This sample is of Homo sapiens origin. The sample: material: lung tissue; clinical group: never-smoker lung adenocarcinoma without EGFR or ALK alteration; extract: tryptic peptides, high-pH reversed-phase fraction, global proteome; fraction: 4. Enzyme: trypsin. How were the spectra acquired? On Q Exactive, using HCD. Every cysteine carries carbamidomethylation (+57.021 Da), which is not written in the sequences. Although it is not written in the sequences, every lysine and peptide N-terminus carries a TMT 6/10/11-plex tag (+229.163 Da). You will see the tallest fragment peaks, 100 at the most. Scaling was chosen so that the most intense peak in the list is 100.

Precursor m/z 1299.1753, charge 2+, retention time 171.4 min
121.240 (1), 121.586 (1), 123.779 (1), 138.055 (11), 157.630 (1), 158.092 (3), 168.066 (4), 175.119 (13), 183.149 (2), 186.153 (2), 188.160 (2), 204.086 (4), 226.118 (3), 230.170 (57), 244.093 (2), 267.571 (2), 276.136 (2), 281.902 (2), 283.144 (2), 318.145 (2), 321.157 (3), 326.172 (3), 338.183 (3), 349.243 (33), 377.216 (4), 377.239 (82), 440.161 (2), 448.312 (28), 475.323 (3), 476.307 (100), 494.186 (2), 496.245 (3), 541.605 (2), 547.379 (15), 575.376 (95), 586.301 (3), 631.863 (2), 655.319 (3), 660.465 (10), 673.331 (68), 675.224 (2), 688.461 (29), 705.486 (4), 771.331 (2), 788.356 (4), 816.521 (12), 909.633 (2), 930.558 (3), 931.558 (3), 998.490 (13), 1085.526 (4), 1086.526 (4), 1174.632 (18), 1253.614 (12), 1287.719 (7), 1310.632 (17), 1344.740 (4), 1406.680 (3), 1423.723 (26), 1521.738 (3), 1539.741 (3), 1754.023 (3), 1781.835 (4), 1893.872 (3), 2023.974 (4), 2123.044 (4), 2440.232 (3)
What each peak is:
mz,ion
476.307,b2
575.376,b3
377.239,b1
673.331,y5
230.170,tag ion
349.243,a1
688.461,b4
448.312,a2
1423.723,y13
1174.632,b8
1310.632,y12
547.379,a3
998.490,y8
175.119,y1
816.521,b5
1253.614,y11
660.465,a4
1287.719,b9
788.356,y6
1781.835,y16
1344.740,b10
1086.526,y9 M+1
1085.526,y9
655.319,y5-H2O
931.558,b6 M+1
321.157,y2-NH3
586.301,y4
158.092,y1-NH3
338.183,y2
1521.738,y14-NH3
930.558,b6
226.118,GPA internal
326.172,PLD internal
771.331,y6-NH3
244.093,NE internal
Shortlist:
1. FVVIQNEDLGPASPLDSTFYR (prob. 0.99)
PTMs: only the fixed ones
Precursor mass error: -0.6 ppm
Backbone bonds with an ion: 16 of 20
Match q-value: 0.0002
Stretches of unproven order: E7-D8, P11-A12, P14-L15, T18-F19